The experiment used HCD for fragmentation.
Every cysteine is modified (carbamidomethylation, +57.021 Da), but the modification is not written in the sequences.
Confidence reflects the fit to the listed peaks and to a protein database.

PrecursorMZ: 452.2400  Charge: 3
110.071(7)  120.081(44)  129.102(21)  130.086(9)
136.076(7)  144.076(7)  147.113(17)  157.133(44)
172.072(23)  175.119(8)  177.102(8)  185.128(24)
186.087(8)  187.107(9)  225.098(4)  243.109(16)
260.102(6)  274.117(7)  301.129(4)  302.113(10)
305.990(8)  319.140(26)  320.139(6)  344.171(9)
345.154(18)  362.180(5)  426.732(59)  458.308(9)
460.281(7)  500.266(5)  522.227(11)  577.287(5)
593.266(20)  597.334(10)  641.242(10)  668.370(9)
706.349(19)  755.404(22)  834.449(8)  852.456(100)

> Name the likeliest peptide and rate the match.
LANGFPSAHEALK (0.99)

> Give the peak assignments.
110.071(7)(imm(H))  120.081(44)(imm(F))  129.102(21)(y1-H2O)  130.086(9)(y1-NH3)
136.076(7)(?)  144.076(7)(internal-NG-CO)  147.113(17)(y1)  157.133(44)(a2)
172.072(23)(internal-NG)  175.119(8)(?)  177.102(8)(?)  185.128(24)(b2)
186.087(8)(internal-AN)  187.107(9)(?)  225.098(4)(?)  243.109(16)(internal-ANG)
260.102(6)(?)  274.117(7)(?)  301.129(4)(?)  302.113(10)(?)
305.990(8)(?)  319.140(26)(internal-NGF)  320.139(6)(?)  344.171(9)(?)
345.154(18)(?)  362.180(5)(?)  426.732(59)(y8(2+))  458.308(9)(?)
460.281(7)(y4)  500.266(5)(y9(2+))  522.227(11)(internal-PSAHE)  577.287(5)(y11-NH3(2+))
593.266(20)(internal-PSAHEA)  597.334(10)(y5)  641.242(10)(?)  668.370(9)(y6)
706.349(19)(?)  755.404(22)(y7)  834.449(8)(y8-H2O)  852.456(100)(y8)